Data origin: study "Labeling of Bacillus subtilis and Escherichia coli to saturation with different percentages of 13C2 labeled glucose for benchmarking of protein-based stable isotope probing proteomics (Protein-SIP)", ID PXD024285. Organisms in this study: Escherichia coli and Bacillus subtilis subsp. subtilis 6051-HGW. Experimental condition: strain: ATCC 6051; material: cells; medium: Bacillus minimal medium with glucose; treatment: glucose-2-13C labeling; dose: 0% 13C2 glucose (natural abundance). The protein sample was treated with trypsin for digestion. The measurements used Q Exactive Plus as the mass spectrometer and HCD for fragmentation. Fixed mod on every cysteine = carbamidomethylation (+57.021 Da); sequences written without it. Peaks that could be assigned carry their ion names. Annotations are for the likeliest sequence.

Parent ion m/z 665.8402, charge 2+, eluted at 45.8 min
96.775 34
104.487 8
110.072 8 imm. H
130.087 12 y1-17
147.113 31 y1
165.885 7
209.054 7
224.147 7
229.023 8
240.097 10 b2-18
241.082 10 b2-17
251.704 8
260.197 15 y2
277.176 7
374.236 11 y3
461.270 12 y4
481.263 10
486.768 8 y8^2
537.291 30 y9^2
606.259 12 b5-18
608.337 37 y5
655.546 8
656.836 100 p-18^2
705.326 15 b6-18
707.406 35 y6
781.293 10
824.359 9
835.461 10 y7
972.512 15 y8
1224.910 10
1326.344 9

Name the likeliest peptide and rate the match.
EQTHQVFSNLK
Reliability: very high, 99%